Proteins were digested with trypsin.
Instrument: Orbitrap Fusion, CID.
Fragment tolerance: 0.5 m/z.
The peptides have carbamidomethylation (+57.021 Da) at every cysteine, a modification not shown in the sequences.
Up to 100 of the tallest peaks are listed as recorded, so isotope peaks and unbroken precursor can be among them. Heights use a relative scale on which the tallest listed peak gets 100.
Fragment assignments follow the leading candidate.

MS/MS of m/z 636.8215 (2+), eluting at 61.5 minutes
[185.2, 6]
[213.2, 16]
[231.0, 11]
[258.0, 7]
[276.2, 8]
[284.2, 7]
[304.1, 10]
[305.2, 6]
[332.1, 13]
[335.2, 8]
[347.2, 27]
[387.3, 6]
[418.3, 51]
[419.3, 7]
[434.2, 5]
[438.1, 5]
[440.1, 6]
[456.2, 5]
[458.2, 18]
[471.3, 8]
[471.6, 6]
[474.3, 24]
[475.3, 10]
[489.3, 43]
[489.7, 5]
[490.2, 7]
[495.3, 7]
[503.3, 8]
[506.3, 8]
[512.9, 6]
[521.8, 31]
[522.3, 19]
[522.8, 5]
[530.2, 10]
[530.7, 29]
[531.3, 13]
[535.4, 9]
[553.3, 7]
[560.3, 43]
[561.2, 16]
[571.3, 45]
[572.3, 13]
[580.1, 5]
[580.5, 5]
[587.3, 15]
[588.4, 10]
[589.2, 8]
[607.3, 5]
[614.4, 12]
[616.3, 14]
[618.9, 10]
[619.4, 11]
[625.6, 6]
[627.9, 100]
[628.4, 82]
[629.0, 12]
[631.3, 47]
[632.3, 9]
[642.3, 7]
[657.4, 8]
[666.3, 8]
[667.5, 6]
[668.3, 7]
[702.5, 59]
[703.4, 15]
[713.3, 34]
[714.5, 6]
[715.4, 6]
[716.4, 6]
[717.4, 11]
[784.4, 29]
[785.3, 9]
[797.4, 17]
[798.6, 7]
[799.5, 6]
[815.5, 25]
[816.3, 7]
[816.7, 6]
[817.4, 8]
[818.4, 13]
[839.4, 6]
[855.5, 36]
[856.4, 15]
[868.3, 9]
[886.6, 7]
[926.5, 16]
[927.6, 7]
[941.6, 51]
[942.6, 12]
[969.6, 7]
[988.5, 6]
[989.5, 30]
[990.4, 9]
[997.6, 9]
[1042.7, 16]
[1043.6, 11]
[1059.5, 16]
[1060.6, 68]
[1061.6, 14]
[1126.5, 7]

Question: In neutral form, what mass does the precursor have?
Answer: 1271.628 Da, calculated as (m/z − 1.00728) × 2.

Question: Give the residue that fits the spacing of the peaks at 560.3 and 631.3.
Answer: They sit 71.0 apart, and that matches alanine (A) (residue mass 71.0).

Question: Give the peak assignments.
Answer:
  276.2 y2
  347.2 y3
  418.3 y4
  489.3 y5
  560.3 y6
  631.3 y7
  702.5 y8
  815.5 y9
  886.6 y10
  258.0 b3
  387.3 b4
  458.2 b5
  571.3 b6
  642.3 b7
  713.3 b8
  784.4 b9
  855.5 b10
  926.5 b11
  997.6 b12
  1126.5 b13
  471.3 y5-H2O
  553.3 b6-H2O
  969.6 a12
  614.4 y7-NH3 or a7
  627.9 prec-H2O++
  419.3 y4 13C
  561.2 y6 13C
  572.3 b6 13C
  632.3 y7 13C
  703.4 y8 13C
  714.5 b8 13C
  785.3 b9 13C
  856.4 b10 13C
  927.6 b11 13C

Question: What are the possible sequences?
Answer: AADEALAAAAAAEK
Estimated confidence: firm, 99%
Other possibilities: -

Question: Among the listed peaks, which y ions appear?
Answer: y2, y3, y4, y5, y6, y7, y8, y9 and y10.